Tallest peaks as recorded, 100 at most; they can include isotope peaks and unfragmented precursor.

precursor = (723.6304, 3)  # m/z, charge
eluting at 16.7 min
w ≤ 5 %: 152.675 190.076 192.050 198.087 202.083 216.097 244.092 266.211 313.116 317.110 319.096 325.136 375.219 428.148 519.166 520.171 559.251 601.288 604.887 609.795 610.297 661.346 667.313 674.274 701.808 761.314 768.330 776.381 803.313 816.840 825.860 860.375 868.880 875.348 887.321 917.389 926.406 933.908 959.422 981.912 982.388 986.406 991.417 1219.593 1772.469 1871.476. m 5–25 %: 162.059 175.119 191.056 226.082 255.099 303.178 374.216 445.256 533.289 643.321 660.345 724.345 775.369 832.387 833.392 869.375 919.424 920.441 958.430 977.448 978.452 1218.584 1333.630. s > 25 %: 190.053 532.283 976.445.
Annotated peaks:
- 175.12: y1
- 303.18: y2
- 374.22: y3
- 445.26: y4
- 532.28: y5
- 660.35: y6
- 775.37: y7
- 832.39: y8
- 919.42: y9
- 976.45: y10
- 1218.58: y11
- 609.80: y11(2+)
- 667.31: y12(2+)
- 868.88: y16(2+)
- 190.05: b1
- 319.10: b2
- 643.32: y6-17
- 958.43: y10-18
- 959.42: y10-17
- 601.29: y11-17(2+)
- 816.84: y15-17(2+)
- 917.39: y17-17(2+)
- 981.91: y18-17(2+)
- 255.10: b2-64
- 162.06: a1
- 198.09: internal-QS-18
- 202.08: internal-NS
- 216.10: internal-QS
- 226.08: internal-EN-18
- 244.09: internal-EN
- 317.11: internal-NSD
- 559.25: internal-SNDK[GG]
- 191.06: b1 iso1
- 375.22: y3 iso1
- 533.29: y5 iso1
- 610.30: y11(2+) iso1
- 661.35: y6 iso1
- 833.39: y8 iso1
- 869.38: y16(2+) iso1
- 977.45: y10 iso1
- 978.45: y10 iso2
- 1219.59: y11 iso1
Match: [Acetyl]-M[Oxidation]ENSDSNDK[GG]GSGDQSAAQR (99%)
PTMs: acetylation on the N-terminus, oxidation on M1 and a diglycine remnant of ubiquitin on K9 | Formula: C80H129N29O40S | Share of listed intensity explained: 83% | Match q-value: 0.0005 | Source protein: E3 ubiquitin-protein ligase RLIM (RLIM, Q9NVW2) | Protein positions: 1-19

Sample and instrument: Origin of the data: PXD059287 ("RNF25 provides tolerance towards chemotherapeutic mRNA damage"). organism=Homo sapiens. Conditions of this sample: strain: HAP1; material: cells; dose: 5 µM; time: 4 hours; extract: diGly (ubiquitin remnant) peptide enrichment. The enzyme used for digestion was trypsin. Acquisition details: instrument Q Exactive Plus, fragmentation HCD.